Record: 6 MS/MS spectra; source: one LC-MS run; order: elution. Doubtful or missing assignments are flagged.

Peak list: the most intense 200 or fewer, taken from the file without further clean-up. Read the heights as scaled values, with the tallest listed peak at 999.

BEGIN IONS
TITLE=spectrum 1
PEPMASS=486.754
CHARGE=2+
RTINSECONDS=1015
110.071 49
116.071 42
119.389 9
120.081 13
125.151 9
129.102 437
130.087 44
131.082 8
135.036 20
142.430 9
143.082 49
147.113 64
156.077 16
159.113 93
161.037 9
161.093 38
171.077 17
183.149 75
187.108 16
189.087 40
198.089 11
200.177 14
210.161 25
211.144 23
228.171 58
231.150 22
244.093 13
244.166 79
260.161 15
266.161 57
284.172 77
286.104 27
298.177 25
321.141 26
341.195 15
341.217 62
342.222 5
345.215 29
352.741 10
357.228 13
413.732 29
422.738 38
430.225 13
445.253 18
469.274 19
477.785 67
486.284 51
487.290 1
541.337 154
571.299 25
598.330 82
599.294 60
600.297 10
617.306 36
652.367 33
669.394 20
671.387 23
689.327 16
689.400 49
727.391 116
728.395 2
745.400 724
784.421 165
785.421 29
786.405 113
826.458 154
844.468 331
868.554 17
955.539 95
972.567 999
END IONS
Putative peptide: STDQPVTPK (high, 90%)
Modified residues: none; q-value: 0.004; Residues whose order the peaks leave open: S1-T2, P5-V6
Assigned peaks: 129.102 = y1-H2O; 130.087 = y1-NH3; 147.113 = y1; 161.093 = a2; 171.077 = b2-H2O; 189.087 = b2; 244.166 = y2; 286.104 = b3-H2O; 345.215 = y3; 541.337 = y5; 652.367 = y6-NH3; 669.394 = y6; 784.421 = y7; 785.421 = y7 isotope
Probably co-isolated: KVFGGTVHK/2 at m/z 486.79, with 228.171 = b2; 284.172 = y2; 598.330 = y6; 689.400 = b7; 745.400 = y7; 826.458 = b8; 844.468 = y8

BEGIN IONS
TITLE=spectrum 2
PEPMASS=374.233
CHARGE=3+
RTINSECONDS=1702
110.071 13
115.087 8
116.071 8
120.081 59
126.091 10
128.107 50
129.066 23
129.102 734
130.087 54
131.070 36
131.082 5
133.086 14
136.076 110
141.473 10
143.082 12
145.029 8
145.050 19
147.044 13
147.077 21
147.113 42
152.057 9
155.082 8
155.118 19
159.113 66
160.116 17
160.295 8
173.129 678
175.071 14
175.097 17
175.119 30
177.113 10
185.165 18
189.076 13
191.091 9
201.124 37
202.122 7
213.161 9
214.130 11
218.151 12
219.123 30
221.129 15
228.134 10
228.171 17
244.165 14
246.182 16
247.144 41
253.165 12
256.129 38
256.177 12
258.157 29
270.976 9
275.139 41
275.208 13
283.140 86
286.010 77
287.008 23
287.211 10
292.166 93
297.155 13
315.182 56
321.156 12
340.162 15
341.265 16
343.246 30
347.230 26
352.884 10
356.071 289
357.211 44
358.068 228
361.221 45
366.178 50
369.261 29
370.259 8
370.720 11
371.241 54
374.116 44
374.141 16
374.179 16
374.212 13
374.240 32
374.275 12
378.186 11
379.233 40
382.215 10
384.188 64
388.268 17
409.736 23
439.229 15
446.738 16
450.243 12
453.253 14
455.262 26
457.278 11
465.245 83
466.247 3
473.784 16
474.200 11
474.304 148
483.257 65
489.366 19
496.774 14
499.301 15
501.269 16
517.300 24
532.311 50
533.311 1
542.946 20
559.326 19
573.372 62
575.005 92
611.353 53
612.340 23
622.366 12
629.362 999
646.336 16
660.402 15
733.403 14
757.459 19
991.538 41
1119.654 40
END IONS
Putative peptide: no peptide assigned

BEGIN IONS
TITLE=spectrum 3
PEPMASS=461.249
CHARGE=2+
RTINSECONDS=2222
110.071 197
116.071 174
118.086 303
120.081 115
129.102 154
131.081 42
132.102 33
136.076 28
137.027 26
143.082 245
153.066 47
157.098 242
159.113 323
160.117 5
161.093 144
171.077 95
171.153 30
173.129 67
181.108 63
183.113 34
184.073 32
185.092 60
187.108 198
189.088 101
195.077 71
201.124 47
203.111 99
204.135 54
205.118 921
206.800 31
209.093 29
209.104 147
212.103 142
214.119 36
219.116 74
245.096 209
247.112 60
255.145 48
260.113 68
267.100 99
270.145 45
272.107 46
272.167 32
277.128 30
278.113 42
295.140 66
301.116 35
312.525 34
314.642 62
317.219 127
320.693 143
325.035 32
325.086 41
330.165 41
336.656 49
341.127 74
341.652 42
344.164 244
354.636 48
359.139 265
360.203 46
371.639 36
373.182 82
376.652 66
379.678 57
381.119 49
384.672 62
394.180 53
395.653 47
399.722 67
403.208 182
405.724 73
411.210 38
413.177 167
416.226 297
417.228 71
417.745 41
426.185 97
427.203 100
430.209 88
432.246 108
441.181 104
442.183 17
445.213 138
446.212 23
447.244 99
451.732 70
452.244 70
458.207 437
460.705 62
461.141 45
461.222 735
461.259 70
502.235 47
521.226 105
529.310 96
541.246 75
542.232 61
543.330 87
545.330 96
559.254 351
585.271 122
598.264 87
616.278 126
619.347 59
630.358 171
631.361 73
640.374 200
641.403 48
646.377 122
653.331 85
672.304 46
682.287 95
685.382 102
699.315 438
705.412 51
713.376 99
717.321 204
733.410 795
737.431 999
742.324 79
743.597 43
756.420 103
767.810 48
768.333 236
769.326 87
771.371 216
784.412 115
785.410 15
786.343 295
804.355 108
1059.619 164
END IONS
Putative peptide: STSTLDLGK (high, 90%)
Modified residues: none; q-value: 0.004; Residues whose order the peaks leave open: S1-T2, G8-K9
Assigned peaks: 129.102 = y1-H2O; 161.093 = a2; 171.077 = b2-H2O; 187.108 = y2-NH3; 189.088 = b2; 204.135 = y2; 317.219 = y3; 432.246 = y4; 452.244 = precursor-H2O++; 545.330 = y5; 646.377 = y6; 733.410 = y7
Probably co-isolated: NPM[+15.9949]VTGTSV/2 at m/z 461.22, with 118.086 = y1; 205.118 = y2; 212.103 = b2; 359.139 = b3; 458.207 = b4; 559.254 = b5; 616.278 = b6; 717.321 = b7; 804.355 = b8

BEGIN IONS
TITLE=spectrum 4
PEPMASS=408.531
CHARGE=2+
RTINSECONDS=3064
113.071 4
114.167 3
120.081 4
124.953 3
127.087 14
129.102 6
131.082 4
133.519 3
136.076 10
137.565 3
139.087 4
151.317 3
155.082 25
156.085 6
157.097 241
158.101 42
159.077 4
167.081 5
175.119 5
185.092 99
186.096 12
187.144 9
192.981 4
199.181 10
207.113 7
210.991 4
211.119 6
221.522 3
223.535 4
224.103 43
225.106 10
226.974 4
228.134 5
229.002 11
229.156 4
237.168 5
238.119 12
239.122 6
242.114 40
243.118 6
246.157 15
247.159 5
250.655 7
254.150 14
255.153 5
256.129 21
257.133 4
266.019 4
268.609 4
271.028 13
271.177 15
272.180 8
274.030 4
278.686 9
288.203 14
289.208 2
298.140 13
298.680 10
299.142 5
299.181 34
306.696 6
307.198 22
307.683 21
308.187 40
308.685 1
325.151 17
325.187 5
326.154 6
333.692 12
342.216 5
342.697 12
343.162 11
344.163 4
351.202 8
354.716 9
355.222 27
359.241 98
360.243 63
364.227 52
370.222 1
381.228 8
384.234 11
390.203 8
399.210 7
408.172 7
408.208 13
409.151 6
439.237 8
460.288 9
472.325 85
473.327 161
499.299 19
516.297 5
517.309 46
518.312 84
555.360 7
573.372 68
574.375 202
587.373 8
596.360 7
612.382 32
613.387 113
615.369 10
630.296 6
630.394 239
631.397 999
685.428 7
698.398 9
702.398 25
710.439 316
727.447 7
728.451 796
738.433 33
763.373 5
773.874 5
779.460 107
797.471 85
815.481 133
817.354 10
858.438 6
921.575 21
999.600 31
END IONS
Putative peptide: none found

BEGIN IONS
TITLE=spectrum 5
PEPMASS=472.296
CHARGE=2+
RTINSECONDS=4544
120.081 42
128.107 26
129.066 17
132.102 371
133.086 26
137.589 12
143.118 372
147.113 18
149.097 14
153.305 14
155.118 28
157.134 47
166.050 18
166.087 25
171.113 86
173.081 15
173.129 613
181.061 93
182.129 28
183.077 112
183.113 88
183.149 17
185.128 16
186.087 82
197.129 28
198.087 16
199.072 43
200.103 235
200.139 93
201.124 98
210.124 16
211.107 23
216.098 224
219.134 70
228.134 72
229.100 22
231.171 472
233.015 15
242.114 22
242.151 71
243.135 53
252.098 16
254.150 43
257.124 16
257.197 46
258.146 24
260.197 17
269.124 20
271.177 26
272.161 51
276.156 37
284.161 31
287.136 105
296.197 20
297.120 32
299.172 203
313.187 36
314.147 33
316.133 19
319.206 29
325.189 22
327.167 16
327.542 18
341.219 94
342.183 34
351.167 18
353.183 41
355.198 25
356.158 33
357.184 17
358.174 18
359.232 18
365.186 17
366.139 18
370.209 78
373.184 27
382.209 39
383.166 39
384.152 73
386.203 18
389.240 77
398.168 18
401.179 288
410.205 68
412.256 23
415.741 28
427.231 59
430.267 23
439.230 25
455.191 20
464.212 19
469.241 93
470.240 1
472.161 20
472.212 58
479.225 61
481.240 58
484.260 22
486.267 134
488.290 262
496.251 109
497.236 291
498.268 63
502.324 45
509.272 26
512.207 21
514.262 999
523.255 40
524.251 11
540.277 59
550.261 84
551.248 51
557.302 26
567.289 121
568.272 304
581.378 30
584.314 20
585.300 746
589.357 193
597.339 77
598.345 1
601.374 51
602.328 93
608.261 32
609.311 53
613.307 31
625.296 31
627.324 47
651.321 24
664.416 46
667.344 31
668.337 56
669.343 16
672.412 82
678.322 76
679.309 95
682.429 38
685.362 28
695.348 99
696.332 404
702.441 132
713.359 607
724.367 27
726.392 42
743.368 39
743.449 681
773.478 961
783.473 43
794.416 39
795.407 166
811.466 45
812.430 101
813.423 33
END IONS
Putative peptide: AVALSILEK (high, 90%)
Modified residues: none; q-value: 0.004; Residues whose order the peaks leave open: A1-V2
Assigned peaks: 143.118 = a2; 147.113 = y1; 171.113 = b2; 242.151 = b3; 258.146 = y2-H2O; 276.156 = y2; 389.240 = y3; 502.324 = y4; 589.357 = y5; 702.441 = y6; 773.478 = y7

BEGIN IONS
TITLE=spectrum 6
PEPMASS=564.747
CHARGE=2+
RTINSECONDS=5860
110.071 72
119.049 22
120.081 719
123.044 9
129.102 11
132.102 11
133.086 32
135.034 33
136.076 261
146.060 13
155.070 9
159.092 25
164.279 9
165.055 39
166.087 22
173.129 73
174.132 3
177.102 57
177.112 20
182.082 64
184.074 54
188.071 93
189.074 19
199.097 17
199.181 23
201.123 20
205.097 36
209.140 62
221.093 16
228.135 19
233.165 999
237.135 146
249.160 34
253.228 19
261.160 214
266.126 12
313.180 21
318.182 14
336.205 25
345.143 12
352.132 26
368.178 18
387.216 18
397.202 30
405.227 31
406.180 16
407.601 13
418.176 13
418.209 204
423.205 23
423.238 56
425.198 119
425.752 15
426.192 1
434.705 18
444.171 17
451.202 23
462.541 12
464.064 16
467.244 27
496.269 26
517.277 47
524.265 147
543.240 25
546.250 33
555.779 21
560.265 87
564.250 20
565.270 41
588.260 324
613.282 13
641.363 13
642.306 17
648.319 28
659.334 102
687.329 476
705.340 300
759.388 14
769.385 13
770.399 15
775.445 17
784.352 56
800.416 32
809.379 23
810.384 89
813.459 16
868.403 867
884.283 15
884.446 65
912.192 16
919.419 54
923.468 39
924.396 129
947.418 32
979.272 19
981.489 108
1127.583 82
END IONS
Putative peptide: FGM[+15.9949]VLMNDW (very low, 30%) or other (moderate, 70%)
Assigned peaks: 120.081 = imm(F); 159.092 = imm(W); 177.102 = a2; 205.097 = b2; 352.132 = b3; 423.205 = a4; 451.202 = b4; 924.396 = b8
Probably co-isolated: FLYGMVHVY/2 at m/z 564.78, with 182.082 = y1; 261.160 = b2; 418.209 = y3; 517.277 = y4; 648.319 = y5; 705.340 = y6; 868.403 = y7; 981.489 = y8

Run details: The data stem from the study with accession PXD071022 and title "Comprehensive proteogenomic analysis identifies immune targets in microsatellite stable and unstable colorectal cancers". The sample derives from Homo sapiens. Protease treatment was omitted before the peptides were measured. MS used: Orbitrap Ascend.